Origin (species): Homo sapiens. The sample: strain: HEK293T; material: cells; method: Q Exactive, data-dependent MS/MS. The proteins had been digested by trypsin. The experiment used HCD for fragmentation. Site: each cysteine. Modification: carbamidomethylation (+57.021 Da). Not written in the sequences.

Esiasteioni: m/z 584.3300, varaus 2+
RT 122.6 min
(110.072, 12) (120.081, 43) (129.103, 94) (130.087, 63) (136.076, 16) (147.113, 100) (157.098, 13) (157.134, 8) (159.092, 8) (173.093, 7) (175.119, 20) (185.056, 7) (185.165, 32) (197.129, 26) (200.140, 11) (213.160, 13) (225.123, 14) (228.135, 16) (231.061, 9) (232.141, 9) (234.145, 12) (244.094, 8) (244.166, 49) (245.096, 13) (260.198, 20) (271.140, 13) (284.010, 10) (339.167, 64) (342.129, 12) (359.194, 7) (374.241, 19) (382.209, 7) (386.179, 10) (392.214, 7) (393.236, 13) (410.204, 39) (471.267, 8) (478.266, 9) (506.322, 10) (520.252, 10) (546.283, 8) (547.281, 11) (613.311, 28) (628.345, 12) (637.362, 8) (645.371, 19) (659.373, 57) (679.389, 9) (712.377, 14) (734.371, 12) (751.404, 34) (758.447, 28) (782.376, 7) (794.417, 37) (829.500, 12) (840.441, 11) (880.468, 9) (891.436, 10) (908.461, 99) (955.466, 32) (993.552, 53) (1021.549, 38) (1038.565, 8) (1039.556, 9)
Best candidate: [-17.0265]-QLNAIRDNIK - firm
Chemical formula: C50H86N16O16 | Backbone bonds with an ion: 8 of 9 | Protein match: Structural maintenance of chromosomes protein 6 (SMC6, Q96SB8) | Protein positions: 289-298 | Residues whose order the peaks leave open: Q1-L2
Peak identities: y1 = 147.113, b8 = 908.461, y1-H2O = 129.103, b3 = 339.167, y1-NH3 = 130.087, a9 = 993.552, b4 = 410.204, b9 = 1021.549, b7 = 794.417, y6 = 758.447, a2 = 197.129, y2 = 260.198, y3 = 374.241, y5 = 645.371, LN internal = 228.135, b2 = 225.123, y5-NH3 = 628.345, LN-CO internal = 200.140, RDN internal = 386.179, b8-NH3 = 891.436, a8 = 880.468, b6 = 679.389, a4 = 382.209
Probable co-eluting peptide: RVHLMNPM[+15.9949]VPGLTGSK [z=3] - y2 = 234.145, y4 = 392.214, b3 = 393.236, b4 = 506.322, b5 = 637.362, y7 = 659.373, b6 = 751.404